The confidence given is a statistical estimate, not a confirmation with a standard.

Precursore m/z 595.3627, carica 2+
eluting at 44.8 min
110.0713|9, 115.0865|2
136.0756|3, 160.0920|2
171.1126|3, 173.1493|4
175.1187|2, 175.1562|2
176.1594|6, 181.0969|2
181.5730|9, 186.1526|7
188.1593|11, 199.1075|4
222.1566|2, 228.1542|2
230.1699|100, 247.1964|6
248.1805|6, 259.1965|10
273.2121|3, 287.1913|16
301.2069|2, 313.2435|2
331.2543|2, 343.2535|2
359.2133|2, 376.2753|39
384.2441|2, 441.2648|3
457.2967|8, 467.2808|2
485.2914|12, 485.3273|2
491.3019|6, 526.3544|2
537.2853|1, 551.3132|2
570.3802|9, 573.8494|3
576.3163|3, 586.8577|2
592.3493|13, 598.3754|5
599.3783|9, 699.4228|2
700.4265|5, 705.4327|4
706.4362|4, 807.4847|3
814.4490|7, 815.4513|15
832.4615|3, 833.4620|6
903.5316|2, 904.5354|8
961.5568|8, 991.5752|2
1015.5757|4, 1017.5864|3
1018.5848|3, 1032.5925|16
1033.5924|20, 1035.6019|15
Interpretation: (tmt)-GPTITDK(tmt) [99%]
Modifications: a TMT 6/10/11-plex tag on the N-terminus and a TMT 6/10/11-plex tag on K7 | Chemical formula: C47[13C]8H94N10[15N]2O16 | Precursor error: -1.0 ppm | Matched intensity: 50% | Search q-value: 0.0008
Ion assignments: 376.2753 y1; 491.3019 y2; 592.3493 y3; 705.4327 y4; 903.5316 y6; 287.1913 b1; 384.2441 b2; 485.2914 b3; 598.3754 b4; 699.4228 b5; 814.4490 b6; 467.2808 b3-H2O; 259.1965 a1; 457.2967 a3; 570.3802 a4; 230.1699 intact tag

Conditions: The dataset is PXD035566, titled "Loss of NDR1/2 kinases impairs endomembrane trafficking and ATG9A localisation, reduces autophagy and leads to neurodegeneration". In terms of species, the sample is from Mus musculus. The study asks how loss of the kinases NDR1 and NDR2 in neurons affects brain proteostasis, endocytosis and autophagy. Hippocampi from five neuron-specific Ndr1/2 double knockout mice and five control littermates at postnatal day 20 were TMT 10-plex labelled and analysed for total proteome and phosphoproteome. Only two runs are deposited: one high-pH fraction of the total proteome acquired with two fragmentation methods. Conditions of this sample: strain: C57BL/6J background; material: hippocampus; time: postnatal day 20; extract: total proteome (phospho-enrichment flow-through), high-pH reversed-phase fraction; tmt mix: 5 control and 5 Ndr1/2 double knockout hippocampi; fraction: high-pH fraction 4. The proteins underwent trypsin digestion. Acquisition details: instrument Orbitrap Eclipse, fragmentation HCD.